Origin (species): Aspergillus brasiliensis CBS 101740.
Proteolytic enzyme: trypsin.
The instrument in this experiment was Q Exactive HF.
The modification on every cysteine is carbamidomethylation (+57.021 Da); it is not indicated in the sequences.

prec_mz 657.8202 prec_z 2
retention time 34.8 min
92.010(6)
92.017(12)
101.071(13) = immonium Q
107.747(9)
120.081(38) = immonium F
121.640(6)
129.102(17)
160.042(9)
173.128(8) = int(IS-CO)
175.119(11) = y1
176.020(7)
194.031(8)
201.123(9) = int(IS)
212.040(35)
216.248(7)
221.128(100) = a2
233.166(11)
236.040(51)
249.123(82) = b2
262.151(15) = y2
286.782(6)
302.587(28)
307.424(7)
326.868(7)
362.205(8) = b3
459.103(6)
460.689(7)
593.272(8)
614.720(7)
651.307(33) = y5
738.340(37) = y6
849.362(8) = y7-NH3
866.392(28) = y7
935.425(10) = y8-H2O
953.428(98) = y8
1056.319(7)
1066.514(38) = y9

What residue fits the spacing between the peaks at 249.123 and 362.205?
Gap 113.082: leucine or isoleucine (L/I), residue mass 113.084.

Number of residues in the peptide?
It has 11 residues.

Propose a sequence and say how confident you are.
TFISQSPYESR
Confidence: 0.99

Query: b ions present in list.
b2 and b3.